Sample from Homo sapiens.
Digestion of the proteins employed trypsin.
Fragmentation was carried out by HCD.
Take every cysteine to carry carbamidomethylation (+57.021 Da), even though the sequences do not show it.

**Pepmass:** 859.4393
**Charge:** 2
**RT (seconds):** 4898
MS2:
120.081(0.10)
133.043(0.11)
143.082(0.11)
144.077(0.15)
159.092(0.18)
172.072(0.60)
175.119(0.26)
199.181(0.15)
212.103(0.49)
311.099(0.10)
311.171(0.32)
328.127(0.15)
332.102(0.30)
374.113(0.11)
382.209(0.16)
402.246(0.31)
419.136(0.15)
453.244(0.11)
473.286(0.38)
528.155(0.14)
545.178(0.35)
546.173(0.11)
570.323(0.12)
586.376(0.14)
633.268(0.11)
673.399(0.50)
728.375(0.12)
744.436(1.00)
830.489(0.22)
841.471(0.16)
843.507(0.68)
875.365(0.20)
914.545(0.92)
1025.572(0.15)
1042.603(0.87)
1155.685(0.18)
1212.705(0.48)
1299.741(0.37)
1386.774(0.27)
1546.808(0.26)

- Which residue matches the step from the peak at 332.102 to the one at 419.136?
  The spacing comes out at 87.034. That corresponds to serine (S), residue mass 87.032.

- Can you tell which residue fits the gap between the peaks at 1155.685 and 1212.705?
  gap=57.020; residue=glycine (G); residue mass=57.021

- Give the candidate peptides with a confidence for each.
  1) [Carbamyl]-QCSSGLQAVASIAGGIR - near certain, 99%

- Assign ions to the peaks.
  744.436 y8; 914.545 y10; 1042.603 y11; 843.507 y9; 172.072 b1; 673.399 y7; 1212.705 y13; 473.286 y5; 1299.741 y14; 545.178 b5-18; 402.246 y4; 332.102 b2; 1386.774 y15; 175.119 y1; 1546.808 y16; 875.365 b8; 1155.685 y12; 1025.572 y11-17; 144.077 a1; 419.136 b3; 586.376 y6; 133.043 immonium C(cam)

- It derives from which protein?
  3-ketoacyl-CoA thiolase, peroxisomal (ACAA1, P09110), residues 122 to 138.

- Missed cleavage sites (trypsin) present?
  There are none.

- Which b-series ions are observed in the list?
  b1, b2, b3 and b8.

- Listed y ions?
  y1, y4, y5, y6, y7, y8, y9, y10, y11, y12, y13, y14, y15 and y16.